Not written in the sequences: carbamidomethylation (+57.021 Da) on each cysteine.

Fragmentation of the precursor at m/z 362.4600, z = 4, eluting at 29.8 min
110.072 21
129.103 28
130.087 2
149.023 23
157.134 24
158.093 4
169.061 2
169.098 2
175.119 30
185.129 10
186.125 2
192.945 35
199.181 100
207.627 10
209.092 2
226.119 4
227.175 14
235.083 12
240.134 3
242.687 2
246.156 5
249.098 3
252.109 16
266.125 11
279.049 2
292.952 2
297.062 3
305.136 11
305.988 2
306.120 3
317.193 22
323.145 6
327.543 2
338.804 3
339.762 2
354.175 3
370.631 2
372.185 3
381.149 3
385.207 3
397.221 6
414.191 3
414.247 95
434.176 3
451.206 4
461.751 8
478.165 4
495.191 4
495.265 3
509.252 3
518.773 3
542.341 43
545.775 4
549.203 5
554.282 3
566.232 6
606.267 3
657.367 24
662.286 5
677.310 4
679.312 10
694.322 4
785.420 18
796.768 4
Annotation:
- y1, 175.119
- y2, 246.156
- y3, 317.193
- y4, 414.247
- y4++, 207.627
- y5, 542.341
- y6, 657.367
- y7, 785.420
- y8++, 461.751
- y9++, 518.773
- y10++, 554.282
- b2, 227.175
- y1-NH3, 158.093
- y4-NH3, 397.221
- y10-NH3++, 545.775
- a2, 199.181
- LA-CO internal, 157.134
- PA internal, 169.098
- LA internal, 185.129
- PAA internal, 240.134
- NH internal, 252.109
- HQ internal, 266.125
- ANH internal, 323.145
- QDK internal, 372.185
- HQD internal, 381.149
- ANHQ internal, 451.206
- NHQD internal, 495.191
- immonium H, 110.072
Interpretation: LILANHQDKPAAR, very strong, 99%
Modifications: none
Elemental formula: C63H107N21O18
Bond coverage: 11 of 12
Protein: ADP-ribosylation factor-like protein 15 (ARL15, Q9NXU5)
Species: Homo sapiens
Measured neutral mass: 1445.811 Da
Order not shown by the fragments: none

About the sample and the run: The sample originates from Homo sapiens. Precursors were fragmented using HCD.